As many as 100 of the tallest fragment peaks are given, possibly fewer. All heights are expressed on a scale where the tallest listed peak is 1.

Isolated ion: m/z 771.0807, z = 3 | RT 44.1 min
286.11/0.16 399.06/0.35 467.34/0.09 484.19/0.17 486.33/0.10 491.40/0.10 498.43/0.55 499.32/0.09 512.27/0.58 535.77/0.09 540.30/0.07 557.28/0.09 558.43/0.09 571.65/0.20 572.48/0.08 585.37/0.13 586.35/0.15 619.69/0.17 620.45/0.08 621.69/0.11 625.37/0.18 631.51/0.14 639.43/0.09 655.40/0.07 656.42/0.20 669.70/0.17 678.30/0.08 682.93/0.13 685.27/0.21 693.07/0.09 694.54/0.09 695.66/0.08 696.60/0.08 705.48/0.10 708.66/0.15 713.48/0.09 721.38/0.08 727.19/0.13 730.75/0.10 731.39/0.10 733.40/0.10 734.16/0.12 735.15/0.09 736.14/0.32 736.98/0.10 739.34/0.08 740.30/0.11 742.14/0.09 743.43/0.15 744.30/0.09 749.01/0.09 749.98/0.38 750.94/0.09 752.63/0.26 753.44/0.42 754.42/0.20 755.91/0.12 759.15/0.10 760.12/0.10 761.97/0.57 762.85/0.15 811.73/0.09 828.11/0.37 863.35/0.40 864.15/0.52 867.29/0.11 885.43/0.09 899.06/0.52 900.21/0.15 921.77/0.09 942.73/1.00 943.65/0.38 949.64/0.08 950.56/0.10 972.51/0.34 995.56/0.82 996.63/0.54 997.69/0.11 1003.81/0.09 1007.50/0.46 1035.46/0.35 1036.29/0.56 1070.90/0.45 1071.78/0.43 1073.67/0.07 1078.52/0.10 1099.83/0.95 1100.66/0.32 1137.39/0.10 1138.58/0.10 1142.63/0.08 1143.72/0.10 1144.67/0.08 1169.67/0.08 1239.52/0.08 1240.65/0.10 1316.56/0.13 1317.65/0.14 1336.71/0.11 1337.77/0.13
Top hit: IGAGESAAIATGAVM[+15.9949]PPGADAVIKK (0.99)
Modified residues: oxidation on M15 | Precursor error: -2.2 ppm | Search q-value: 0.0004
Matched peaks: 995.56 -> y10, 1142.63 -> y11 +M[+15.9949], 621.69 -> y12^2+ +V, 736.14 -> y15^2+ +TGA, 828.11 -> y17^2+ +IA, 899.06 -> y19^2+ +AA, 1007.50 -> y21^2+ +ES, 1099.83 -> y24^2+ +GAG, 586.35 -> b7, 1169.67 -> b14, 655.40 -> y6-18, 639.43 -> b8-18, 752.63 -> b9-18, 491.40 -> y15^3+ or b12-18^2+, 942.73 -> b11 or y20^2+, 1070.90 -> b13 or y23^2+, 996.63 -> y10 isotope

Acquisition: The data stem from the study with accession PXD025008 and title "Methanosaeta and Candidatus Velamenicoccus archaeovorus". Sample conditions: run type: fraction series; organism: Methanosaeta and Candidatus Velamenicoccus archaeovorus (enrichment culture); material: cells; medium: methanogenic medium with limonene as carbon source; extract: 10 000 S pellet (10kS cells); fraction: gel slice 01. Protease: trypsin. MS2 spectra: CID, acquired on LTQ Orbitrap Velos. Expect fragment mass errors of up to 0.5 m/z.